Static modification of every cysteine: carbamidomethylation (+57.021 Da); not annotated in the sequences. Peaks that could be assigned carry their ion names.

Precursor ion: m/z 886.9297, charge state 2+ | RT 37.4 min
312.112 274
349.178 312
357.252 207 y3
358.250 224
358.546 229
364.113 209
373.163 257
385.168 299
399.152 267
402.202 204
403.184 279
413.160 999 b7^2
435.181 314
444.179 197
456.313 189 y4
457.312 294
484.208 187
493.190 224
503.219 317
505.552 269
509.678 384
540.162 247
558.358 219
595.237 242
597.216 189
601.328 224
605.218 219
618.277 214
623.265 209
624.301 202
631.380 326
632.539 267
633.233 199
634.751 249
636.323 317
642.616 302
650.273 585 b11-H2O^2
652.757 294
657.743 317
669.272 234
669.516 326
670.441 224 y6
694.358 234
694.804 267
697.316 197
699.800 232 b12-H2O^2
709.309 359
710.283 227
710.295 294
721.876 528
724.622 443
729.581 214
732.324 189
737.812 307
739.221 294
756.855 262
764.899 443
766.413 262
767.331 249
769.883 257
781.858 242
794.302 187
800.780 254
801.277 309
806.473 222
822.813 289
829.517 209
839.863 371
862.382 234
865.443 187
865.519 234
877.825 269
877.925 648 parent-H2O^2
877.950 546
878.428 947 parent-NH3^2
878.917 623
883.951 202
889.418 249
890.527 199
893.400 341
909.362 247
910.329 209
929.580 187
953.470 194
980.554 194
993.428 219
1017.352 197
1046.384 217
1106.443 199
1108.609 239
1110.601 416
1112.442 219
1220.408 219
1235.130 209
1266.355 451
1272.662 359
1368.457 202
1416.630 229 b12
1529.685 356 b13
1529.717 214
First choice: DDPHSLCYDITVIPK (probable)
Modified residues: only the fixed ones
Calculated mass: 1771.8451 Da
Mass error: -0.1 ppm
Share of listed intensity explained: 16%
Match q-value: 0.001
Neutral mass: 1771.845 Da

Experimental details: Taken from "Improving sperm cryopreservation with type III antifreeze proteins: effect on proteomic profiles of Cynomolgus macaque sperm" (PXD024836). Sample details: organism: Macaca fascicularis; material: sperm. The enzyme used for digestion was trypsin. Acquisition instrument: timsTOF Pro.